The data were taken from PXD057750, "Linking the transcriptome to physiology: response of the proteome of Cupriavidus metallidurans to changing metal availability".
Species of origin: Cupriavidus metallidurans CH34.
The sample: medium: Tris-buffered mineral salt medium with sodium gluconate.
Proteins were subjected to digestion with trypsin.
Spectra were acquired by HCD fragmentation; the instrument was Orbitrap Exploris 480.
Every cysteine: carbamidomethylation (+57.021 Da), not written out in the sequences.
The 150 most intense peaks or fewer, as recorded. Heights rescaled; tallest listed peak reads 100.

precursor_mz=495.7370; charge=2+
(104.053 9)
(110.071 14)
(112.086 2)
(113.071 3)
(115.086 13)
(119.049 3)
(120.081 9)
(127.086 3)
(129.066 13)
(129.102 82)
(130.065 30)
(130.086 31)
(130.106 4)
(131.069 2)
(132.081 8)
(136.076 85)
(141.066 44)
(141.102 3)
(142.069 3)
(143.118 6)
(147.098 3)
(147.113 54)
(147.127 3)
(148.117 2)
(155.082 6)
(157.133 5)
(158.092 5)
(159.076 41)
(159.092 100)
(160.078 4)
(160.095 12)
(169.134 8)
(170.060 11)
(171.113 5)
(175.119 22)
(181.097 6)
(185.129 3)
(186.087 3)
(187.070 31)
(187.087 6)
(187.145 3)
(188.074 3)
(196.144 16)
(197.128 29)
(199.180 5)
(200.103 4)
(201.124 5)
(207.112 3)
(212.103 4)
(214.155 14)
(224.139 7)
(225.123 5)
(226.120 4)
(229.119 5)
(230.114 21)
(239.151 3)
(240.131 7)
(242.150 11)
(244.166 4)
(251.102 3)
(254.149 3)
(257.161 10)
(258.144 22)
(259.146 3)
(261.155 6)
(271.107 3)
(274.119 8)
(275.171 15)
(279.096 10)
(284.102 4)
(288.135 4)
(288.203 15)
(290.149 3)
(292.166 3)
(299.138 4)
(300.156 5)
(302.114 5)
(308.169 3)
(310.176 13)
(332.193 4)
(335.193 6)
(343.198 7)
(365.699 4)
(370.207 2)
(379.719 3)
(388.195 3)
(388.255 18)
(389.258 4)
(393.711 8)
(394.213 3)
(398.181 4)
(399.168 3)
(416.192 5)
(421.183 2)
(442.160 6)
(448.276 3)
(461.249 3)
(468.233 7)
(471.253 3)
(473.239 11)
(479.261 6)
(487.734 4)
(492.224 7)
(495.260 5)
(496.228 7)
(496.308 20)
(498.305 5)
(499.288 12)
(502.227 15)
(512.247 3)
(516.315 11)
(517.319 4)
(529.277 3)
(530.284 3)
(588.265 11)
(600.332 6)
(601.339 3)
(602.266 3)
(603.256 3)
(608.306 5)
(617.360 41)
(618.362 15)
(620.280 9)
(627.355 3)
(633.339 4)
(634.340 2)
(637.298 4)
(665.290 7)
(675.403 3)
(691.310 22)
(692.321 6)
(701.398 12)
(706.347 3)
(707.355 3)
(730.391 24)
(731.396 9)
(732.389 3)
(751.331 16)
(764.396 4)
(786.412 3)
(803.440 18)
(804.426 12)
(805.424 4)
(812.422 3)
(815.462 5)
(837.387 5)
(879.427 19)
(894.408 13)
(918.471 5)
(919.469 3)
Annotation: y1 (175.12), y2 (290.15), y3 (421.18), y4 (492.22), y5 (620.28), y6 (691.31), b2 (187.07), b3 (300.16), y1-17 (158.09), y5-18 (602.27), y5-17 (603.26), a2 (159.08), Imm-M (104.05), Imm-R-17 (112.09), a2+i (160.08), b2+i (188.07)
Interpretation: DALAQAMDR
Match probability: 90%
Mods: none
Elemental formula: C39H67N13O15S
Calculated monoisotopic mass: 989.4600 Da
Precursor mass error: -0.6 ppm
Bond coverage: 7 of 8
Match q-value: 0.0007
Source protein: Exodeoxyribonuclease 7 large subunit (xseA, Q1LR02)
Position in protein: 312-320
Taxon: Cupriavidus metallidurans
Observed mass: 989.459 Da
Order not fixed by the main ion series: D1-A2